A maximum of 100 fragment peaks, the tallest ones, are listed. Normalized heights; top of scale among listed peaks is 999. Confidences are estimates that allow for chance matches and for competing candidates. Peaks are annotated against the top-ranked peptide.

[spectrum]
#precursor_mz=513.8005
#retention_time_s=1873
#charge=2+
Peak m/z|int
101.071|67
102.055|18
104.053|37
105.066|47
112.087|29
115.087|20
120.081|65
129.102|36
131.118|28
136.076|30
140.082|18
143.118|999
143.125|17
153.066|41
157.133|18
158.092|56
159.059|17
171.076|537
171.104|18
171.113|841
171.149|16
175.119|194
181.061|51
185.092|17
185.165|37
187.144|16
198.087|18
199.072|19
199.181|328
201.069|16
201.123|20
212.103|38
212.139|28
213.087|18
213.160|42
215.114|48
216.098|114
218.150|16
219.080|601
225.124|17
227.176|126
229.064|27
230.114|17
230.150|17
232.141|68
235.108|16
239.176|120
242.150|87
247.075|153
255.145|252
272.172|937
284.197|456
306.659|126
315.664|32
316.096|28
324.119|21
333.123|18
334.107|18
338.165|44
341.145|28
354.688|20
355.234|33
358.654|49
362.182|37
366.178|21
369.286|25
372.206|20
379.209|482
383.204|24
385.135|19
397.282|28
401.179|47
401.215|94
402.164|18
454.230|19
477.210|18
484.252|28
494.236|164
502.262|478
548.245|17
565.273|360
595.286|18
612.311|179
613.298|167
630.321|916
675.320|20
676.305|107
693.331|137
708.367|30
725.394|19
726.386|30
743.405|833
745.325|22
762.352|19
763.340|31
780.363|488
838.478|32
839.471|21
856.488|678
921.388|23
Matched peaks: 175.12 y1 +R | 272.17 y2 +P | 401.22 y3 +E | 502.26 y4 +T | 630.32 y5 +Q | 315.66 y5++ | 743.41 y6 +L | 372.21 y6++ | 856.49 y7 +L | 171.11 b2 +AV | 284.20 b3 +L | 397.28 b4 +L | 158.09 y1-NH3 | 255.15 y2-NH3 | 383.20 y3-H2O | 484.25 y4-H2O | 612.31 y5-H2O | 613.30 y5-NH3 | 306.66 y5-H2O++ | 725.39 y6-H2O | 726.39 y6-NH3 | 838.48 y7-H2O | 143.12 a2 | 369.29 a4 | 185.17 int VL-CO | 199.18 int LL-CO | 212.10 int QT-H2O | 213.16 int VL | 227.18 int LL | 230.11 int QT | 242.15 int LQ | 355.23 int LLQ | 101.07 imm(Q) | 102.06 imm(E) | 112.09 imm(R-NH3)
Hits:
- AVLLQTEPR - 99%
Modifications: none
Formula: C45H79N13O14
Calculated mass: 1025.5869 Da
Precursor error: -0.5 ppm
Explained intensity: 64%
Backbone bonds with an ion: 7 of 8
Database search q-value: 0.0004
Observed mass: 1025.586 Da

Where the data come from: Digestion enzyme: trypsin. Fragmentation was carried out by HCD, with Orbitrap Fusion as the instrument.